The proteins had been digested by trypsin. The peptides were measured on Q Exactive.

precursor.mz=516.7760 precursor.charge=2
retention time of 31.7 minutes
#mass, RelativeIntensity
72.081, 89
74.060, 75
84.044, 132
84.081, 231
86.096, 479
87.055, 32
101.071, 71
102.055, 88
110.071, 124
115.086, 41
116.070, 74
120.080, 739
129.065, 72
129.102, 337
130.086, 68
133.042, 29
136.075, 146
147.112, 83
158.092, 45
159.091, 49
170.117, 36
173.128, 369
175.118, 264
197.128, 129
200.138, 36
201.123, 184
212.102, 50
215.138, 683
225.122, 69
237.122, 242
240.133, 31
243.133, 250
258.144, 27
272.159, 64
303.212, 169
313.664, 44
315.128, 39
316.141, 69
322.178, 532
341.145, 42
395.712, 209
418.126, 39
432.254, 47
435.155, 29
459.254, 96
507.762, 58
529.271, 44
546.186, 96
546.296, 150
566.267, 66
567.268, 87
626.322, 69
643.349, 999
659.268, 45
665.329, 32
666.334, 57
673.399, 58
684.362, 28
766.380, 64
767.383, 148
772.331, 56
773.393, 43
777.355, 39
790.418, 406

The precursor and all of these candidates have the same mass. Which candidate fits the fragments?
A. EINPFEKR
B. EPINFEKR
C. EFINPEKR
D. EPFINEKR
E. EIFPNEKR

Answer: E
b and y ions that find a matching peak: 6 for A, 3 for B, 5 for C, 4 for D and 9 for E.

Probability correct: 99%
Peak assignments: 84.044 (immonium E-H2O), 84.081 (immonium K-NH3), 86.096 (immonium L/I), 87.055 (immonium N), 102.055 (a1), 120.080 (immonium F), 158.092 (y1-NH3), 175.118 (y1), 212.102 (internal PN), 215.138 (a2), 225.122 (b2-H2O), 240.133 (internal EK-H2O), 243.133 (b2), 258.144 (internal EK), 303.212 (y2), 313.664 (y5-NH3(2+)), 322.178 (y5(2+)), 341.145 (internal PNE), 395.712 (y6(2+)), 432.254 (y3), 529.271 (y4-NH3), 546.296 (y4), 626.322 (y5-NH3), 643.349 (y5), 773.393 (y6-NH3), 790.418 (y6)